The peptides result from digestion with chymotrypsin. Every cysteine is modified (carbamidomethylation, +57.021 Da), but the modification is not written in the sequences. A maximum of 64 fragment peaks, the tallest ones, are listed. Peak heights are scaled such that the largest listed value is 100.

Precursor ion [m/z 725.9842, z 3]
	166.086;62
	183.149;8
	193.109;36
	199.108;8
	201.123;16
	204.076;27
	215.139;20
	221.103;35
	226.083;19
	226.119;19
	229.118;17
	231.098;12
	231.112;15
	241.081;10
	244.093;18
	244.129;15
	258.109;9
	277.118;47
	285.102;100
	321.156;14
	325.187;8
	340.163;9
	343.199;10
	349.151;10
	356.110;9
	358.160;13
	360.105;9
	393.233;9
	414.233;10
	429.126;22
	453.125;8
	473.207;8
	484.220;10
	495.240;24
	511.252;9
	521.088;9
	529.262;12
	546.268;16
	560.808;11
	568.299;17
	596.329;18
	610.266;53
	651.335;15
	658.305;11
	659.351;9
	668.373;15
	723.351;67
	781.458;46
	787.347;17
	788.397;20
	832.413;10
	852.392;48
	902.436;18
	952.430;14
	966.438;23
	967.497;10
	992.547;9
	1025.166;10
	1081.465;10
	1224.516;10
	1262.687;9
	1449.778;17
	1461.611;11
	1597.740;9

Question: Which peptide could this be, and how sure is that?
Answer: HM[+15.9949]PIDLENEEDADKVEEF 0.99

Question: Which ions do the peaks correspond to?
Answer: [(166.086, "y1"), (651.335, "y5"), (952.430, "y8"), (1081.465, "y9"), (285.102, "b2"), (495.240, "b4"), (610.266, "b5"), (723.351, "b6"), (852.392, "b7"), (966.438, "b8"), (1224.516, "b10"), (277.118, "y2-H2O"), (221.103, "b2-CH4SO"), (546.268, "b5-CH4SO"), (659.351, "b6-CH4SO"), (788.397, "b7-CH4SO"), (902.436, "b8-CH4SO"), (1461.611, "b13-CH4SO"), (343.199, "int DKV"), (358.160, "int DLE"), (414.233, "int ADKV"), (473.207, "int M[+15.9949]PID"), (568.299, "int PIDLE")]

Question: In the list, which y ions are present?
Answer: y1, y5, y8 and y9.